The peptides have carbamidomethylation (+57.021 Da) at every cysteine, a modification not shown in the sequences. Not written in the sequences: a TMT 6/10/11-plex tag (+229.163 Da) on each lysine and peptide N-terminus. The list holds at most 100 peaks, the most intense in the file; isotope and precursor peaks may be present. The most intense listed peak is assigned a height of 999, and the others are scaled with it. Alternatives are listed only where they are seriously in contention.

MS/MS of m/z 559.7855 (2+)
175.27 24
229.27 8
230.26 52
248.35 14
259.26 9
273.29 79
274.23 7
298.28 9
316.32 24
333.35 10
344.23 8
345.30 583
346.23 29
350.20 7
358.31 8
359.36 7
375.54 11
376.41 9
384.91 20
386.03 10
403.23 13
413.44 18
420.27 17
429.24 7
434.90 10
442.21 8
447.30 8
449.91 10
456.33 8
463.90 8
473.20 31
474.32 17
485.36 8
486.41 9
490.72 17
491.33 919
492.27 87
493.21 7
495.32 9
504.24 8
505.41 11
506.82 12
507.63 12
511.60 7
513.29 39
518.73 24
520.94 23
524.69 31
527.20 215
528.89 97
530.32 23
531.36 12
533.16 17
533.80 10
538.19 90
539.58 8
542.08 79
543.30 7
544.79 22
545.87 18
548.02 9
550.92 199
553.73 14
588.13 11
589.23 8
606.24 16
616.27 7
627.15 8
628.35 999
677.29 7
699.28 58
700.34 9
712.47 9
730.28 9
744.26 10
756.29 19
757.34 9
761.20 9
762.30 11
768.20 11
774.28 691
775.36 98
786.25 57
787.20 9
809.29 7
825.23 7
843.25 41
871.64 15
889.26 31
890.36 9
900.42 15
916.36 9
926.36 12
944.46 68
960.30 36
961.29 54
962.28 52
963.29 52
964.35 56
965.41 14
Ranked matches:
1) DPADASGTR	99%
Modified residues: only the fixed ones
Formula: C42[13C]4H76N13[15N]O18
Monoisotopic mass: 1117.5567 Da
Matched intensity: 69%
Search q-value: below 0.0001
From protein: Secretogranin-1 (Chgb, P16014)
Protein positions: 88-96
Taxon: Mus musculus
Measured neutral mass: 1117.556 Da
Residues whose order the peaks leave open: P2-A3
Fragment ions:
b4	628.35
y5	491.33
y8	774.28
b1	345.30
parent-H2O++	550.92
y8 isotope	775.36
y5 isotope	492.27
b8	944.46
b5	699.28
b6	786.25
b7	843.25
b3	513.29
y5-H2O	473.20
y1	175.27
b6 isotope	787.20
b5 isotope	700.34

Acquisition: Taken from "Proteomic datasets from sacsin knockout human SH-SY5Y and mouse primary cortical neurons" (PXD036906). Sample: Mus musculus. Cleavage enzyme: trypsin. Precursor fragmentation: CID. Fragment m/z values are accurate only to about 0.5.